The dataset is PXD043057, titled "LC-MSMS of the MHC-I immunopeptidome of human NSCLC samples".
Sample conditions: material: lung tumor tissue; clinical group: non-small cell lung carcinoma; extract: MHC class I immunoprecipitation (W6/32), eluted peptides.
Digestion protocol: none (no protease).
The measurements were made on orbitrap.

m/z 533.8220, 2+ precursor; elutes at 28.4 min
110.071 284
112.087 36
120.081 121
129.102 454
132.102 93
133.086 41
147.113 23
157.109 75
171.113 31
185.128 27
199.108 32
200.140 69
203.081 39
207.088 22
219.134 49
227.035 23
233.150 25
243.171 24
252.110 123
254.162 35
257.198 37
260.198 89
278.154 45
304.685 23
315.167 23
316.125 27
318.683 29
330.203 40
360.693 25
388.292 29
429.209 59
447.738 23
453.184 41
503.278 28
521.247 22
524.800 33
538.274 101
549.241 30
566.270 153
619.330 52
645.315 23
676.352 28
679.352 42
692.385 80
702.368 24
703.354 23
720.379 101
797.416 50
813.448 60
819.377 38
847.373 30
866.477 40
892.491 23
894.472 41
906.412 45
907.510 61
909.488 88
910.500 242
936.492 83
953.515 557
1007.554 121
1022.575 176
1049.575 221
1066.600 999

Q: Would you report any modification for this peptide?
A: No reportable modification.

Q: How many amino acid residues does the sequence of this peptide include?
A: Residues: 9.

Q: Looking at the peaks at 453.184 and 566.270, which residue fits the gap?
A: The two peaks differ by 113.086; this matches leucine or isoleucine (L/I), residue mass 113.084.

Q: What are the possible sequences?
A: HNSNIIKKL
How sure: secure

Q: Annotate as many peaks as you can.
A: imm H (110.07) | y1 (132.10) | y2-NH3 (243.17) | b2 (252.11) | y2 (260.20) | y3 (388.29) | b4 (453.18) | a5 (538.27) | b5-NH3 (549.24) | b5 (566.27) | b6 (679.35)

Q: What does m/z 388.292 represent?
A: The ion at m/z 388.292 is y3, corresponding to the last 3 residues (KKL), charge 1+.

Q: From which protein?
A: TATA element modulatory factor (TMF1, P82094), residues 571 to 579.